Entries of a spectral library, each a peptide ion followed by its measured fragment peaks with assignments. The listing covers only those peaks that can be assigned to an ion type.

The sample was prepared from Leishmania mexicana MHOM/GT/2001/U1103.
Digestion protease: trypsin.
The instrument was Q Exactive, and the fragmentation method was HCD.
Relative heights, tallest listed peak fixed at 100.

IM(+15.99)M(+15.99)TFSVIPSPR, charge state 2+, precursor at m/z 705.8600
197.129 12 b2-64
231.080 11 M(+15.99)T-18 internal
249.090 10 M(+15.99)T internal
255.145 31 y2-17
261.126 33 b2
272.171 15 y2
295.078 10 M(+15.99)M(+15.99) internal
344.163 7 b3-64
359.203 7 y3
408.162 6 b3
438.244 8 y4-18
439.230 18 y4-17
445.211 2 b4-64
456.256 100 y4
491.202 2 b4-18
552.309 3 y5-17
569.340 34 y5
668.413 21 y6
755.440 65 y7
884.500 2 y8-18
902.508 55 y8
985.546 11 y9-18
1003.555 46 y9
1086.594 62 y10-64
1150.590 10 y10
Confidence: 99%

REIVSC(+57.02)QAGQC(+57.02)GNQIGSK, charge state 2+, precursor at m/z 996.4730
216.136 8 y2-18
234.144 40 y2
286.151 17 b2
291.166 100 y3
332.101 16 C(+57.02)GN internal
371.239 15 a3
399.235 35 b3
404.248 55 y4
460.160 46 QC(+57.02)GN internal
470.308 34 a4
498.304 99 b4
515.282 13 y5-17
585.338 38 b5
703.372 11 y7
745.374 14 b6
845.434 37 a7
863.408 10 y8
873.423 56 b7
916.464 64 a8
944.461 82 b8
1001.484 33 b9
1048.484 10 y10
1101.543 46 a10
1129.552 80 b10
1289.566 29 b11
1346.596 13 b12
1460.638 57 b13
1560.701 34 a14
1588.701 47 b14
Confidence: 99%

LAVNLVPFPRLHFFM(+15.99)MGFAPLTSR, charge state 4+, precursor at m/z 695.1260
185.129 55 b2
245.127 14 y2-17
262.151 8 y2
282.181 13 APL internal
284.196 9 b3
285.156 40 AVN internal
287.170 8 y5^2
312.192 4 PLT internal
327.203 73 VNL internal
346.172 11 y3-17
363.199 19 y3
370.245 10 a4
381.209 4 b4-17
398.238 18 b4
476.282 22 y4
511.318 4 b5
556.310 16 y5-17
573.335 100 y5
644.371 34 y6
748.427 19 PFPRLH internal
791.441 24 y7
848.463 48 y8
979.505 28 y9
1052.552 52 y18-64^2
1062.532 18 y10-64
1084.543 13 y18^2
1085.044 20 y18^2 iso1
1103.075 7 b19^2
1209.614 12 y11-64
1356.674 4 y12-64
Confidence: 95%